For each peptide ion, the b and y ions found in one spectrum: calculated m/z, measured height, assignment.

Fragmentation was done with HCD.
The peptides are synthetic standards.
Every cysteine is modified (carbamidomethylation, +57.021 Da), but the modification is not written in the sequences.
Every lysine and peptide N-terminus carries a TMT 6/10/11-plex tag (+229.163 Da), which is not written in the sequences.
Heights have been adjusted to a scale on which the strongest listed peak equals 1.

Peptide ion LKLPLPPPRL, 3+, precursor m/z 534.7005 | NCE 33
132.102;0.010 (y1)
290.184;0.080 (y5^2)
343.254;0.040 (b1)
350.760;0.150 (b2^2)
385.256;0.010 (y3)
407.302;0.720 (b3^2)
455.828;0.050 (b4^2)
482.309;0.060 (y4)
512.370;1.000 (b5^2)
560.897;0.050 (b6^2)
579.361;0.460 (y5)
630.424;0.100 (y9^2)
692.445;0.020 (y6)
789.498;0.290 (y7)
813.596;0.020 (b3)
902.582;0.040 (y8)
1023.733;0.020 (b5)

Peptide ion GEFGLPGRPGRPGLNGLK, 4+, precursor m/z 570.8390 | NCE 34
245.184;0.014 (y2^2)
287.192;0.027 (b1)
376.276;0.370 (y1)
413.257;0.014 (y10^3)
416.234;0.219 (b2)
451.924;0.110 (b11^3)
464.295;0.041 (y7^2)
465.291;0.027 (y11^3)
489.360;0.096 (y2)
503.283;0.014 (b13^3)
516.649;0.178 (y13^3)
522.295;0.425 (b8^2)
540.977;0.027 (b14^3)
546.381;0.219 (y3)
554.344;0.027 (y14^3)
563.303;0.055 (b3)
573.351;0.041 (y15^3)
578.992;0.082 (b15^3)
597.999;0.027 (b16^3)
619.383;1.000 (y10^2)
620.324;0.644 (b4)
622.374;0.315 (y16^3)
660.424;0.137 (y4)
665.388;0.041 (y17^3)
677.383;0.041 (b11^2)
733.408;0.370 (b5)
774.470;0.027 (y13^2)
830.530;0.014 (y6)
927.582;0.041 (y7)

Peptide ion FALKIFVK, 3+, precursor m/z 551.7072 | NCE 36
376.276;0.840 (y1)
377.239;0.450 (b1)
448.276;0.420 (b2)
459.812;0.910 (b4^2)
475.344;0.470 (y2)
516.354;0.640 (b5^2)
546.881;0.380 (y5^2)
561.360;0.330 (b3)
589.889;0.770 (b6^2)
603.423;0.400 (y6^2)
622.413;0.920 (y3)
638.941;1.000 (y7^2)
639.423;0.980 (b7^2)
735.497;0.670 (y4)
918.618;0.060 (b4)
1031.702;0.070 (b5)
1092.755;0.070 (y5)
1178.770;0.070 (b6)

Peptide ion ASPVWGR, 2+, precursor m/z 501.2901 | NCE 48
175.119;1.000 (y1)
232.140;0.150 (y2)
259.148;0.020 (y4^2)
301.207;0.430 (b1)
388.239;0.970 (b2)
418.220;0.110 (y3)
485.292;0.070 (b3)
517.288;0.040 (y4)
584.361;0.230 (b4)
614.341;0.140 (y5)
701.373;0.050 (y6)

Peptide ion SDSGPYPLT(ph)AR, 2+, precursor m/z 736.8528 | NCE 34
175.119;0.730 (y1)
246.156;0.710 (y2)
317.202;0.270 (b1)
432.229;0.910 (b2)
519.261;0.200 (b3)
576.283;0.360 (b4)
637.307;0.030 (y5)
673.335;0.130 (b5)
836.399;1.000 (b6)
933.452;0.050 (b7)
1046.536;0.100 (b8)

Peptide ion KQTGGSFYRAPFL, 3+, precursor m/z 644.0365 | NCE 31
279.170;0.277 (y2)
294.218;0.638 (b1^2)
358.247;0.787 (b2^2)
376.223;0.851 (y3)
408.771;0.830 (b3^2)
437.282;0.340 (b4^2)
447.260;0.277 (y4)
465.792;0.340 (b5^2)
509.308;0.510 (b6^2)
582.843;1.000 (b7^2)
664.374;0.596 (b8^2)
742.425;0.298 (b9^2)
766.425;0.213 (y6)
777.943;0.106 (b10^2)
1057.547;0.149 (y9)
1114.568;0.340 (y10)
1215.616;0.170 (y11)
1343.674;0.128 (y12)

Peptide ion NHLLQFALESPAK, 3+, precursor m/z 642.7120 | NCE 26
272.686;0.230 (y3^2)
297.682;0.050 (b3^2)
316.202;0.090 (y4^2)
354.224;0.050 (b4^2)
376.276;0.080 (y1)
418.253;0.440 (b5^2)
447.313;0.080 (y2)
481.272;0.050 (b2)
491.787;0.540 (b6^2)
527.306;1.000 (b7^2)
544.366;0.780 (y3)
583.848;0.260 (b8^2)
594.356;0.070 (b3)
631.398;0.470 (y4)
648.369;0.360 (b9^2)
691.885;0.170 (b10^2)
707.440;0.120 (b4)
760.440;0.270 (y5)
835.499;0.070 (b5)
873.524;0.130 (y6)
944.561;0.050 (y7)
982.567;0.040 (b6)
1053.604;0.060 (b7)
1091.630;0.020 (y8)
1166.688;0.020 (b8)
1295.731;0.020 (b9)
1382.763;0.020 (b10)

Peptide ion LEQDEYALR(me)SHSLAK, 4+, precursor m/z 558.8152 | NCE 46
343.254;0.640 (b1)
376.276;0.490 (y1)
392.748;0.020 (y5^2)
447.313;1.000 (y2)
472.297;0.820 (b2)
521.322;0.020 (y7^2)
560.397;0.200 (y3)
577.864;0.060 (y8^2)
600.355;0.220 (b3)
613.383;0.150 (y9^2)
647.429;0.190 (y4)
681.367;0.040 (b9^2)
694.914;0.060 (y10^2)
715.382;0.610 (b4)
724.883;0.030 (b10^2)
759.435;0.020 (y11^2)
784.488;0.040 (y5)
793.412;0.010 (b11^2)
816.949;0.010 (y12^2)
844.425;0.220 (b5)
871.520;0.050 (y6)
1007.488;0.040 (b6)
1078.525;0.040 (b7)
1191.609;0.010 (b8)
1361.726;0.010 (b9)

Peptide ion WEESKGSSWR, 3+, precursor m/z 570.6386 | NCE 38
175.119;1.000 (y1)
361.198;0.100 (y2)
416.250;0.229 (b1)
448.230;0.057 (y3)
475.274;0.057 (y6^2)
518.790;0.471 (y7^2)
535.262;0.043 (y4)
545.292;0.329 (b2)
559.816;0.257 (b5^2)
583.312;0.414 (y8^2)
588.327;0.200 (b6^2)
592.284;0.171 (y5)
631.843;0.314 (b7^2)
647.833;0.400 (y9^2)
674.335;0.214 (b3)
675.359;0.771 (b8^2)
761.367;0.100 (b4)
768.398;0.557 (b9^2)
1165.616;0.029 (y8)
1294.659;0.029 (y9)